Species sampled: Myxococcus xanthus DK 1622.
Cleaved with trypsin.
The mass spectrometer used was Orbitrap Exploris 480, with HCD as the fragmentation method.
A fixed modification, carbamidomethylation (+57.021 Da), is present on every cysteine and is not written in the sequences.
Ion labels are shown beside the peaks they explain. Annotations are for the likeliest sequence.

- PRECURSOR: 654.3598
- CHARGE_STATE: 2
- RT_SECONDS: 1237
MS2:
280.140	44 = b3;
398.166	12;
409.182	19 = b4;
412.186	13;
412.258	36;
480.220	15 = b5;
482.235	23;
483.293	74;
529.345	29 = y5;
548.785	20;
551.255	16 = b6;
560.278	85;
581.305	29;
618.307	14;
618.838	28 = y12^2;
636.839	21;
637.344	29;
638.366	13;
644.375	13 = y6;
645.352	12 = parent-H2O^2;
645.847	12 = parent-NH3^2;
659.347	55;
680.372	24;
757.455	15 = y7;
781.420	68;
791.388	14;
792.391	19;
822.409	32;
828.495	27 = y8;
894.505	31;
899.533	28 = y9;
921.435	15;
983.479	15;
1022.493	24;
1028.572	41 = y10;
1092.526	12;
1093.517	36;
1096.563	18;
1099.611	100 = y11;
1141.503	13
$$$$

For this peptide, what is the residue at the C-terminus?
That is arginine (R).

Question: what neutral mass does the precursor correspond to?
Taking the proton mass 1.00728 off the m/z and then multiplying by 2 gives 1306.705 Da.

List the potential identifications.
AHAEAALDAGLIR (99%)
Looks chimeric with: EGTQLTVVSYGR (2+), giving 482.24 (y4), 581.31 (y5), 680.37 (y6), 781.42 (y7), 894.51 (y8)